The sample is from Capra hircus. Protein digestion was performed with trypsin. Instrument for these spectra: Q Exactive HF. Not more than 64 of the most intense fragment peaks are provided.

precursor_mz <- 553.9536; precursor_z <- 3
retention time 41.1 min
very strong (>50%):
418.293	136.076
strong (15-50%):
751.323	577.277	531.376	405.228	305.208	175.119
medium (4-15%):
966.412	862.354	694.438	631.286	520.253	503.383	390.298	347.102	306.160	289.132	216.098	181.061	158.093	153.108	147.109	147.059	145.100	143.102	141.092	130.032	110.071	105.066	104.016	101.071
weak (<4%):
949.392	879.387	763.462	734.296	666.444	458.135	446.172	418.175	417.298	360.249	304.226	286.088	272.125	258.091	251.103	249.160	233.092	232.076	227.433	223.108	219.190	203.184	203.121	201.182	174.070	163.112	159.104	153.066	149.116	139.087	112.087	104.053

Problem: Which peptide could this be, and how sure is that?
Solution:
1) [iTRAQ8plex]-ILYSQC[Propionamide]GDVMR	0.90

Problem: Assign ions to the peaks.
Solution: 101.07 Q immonium, 104.05 M immonium, 112.09 R-17 immonium, 136.08 Y immonium, 158.09 y_1-17, 175.12 y_1, 203.12 y_3^2+, 216.10 internal SQ, 223.11 internal YS-28, 232.08 internal C[Propionamide]G, 233.09 internal YS-18, 251.10 internal YS, 272.13 internal GDV, 289.13 y_2-17, 306.16 y_2, 347.10 internal C[Propionamide]GD, 390.30 a_1, 405.23 y_3, 418.29 b_1, 446.17 internal C[Propionamide]GDV, 503.38 a_2, 520.25 y_4, 531.38 b_2, 577.28 y_5, 666.44 a_3, 694.44 b_3, 734.30 y_6-17, 751.32 y_6, 763.46 b_4-18, 862.35 y_7-17, 879.39 y_7, 949.39 y_8-17, 966.41 y_8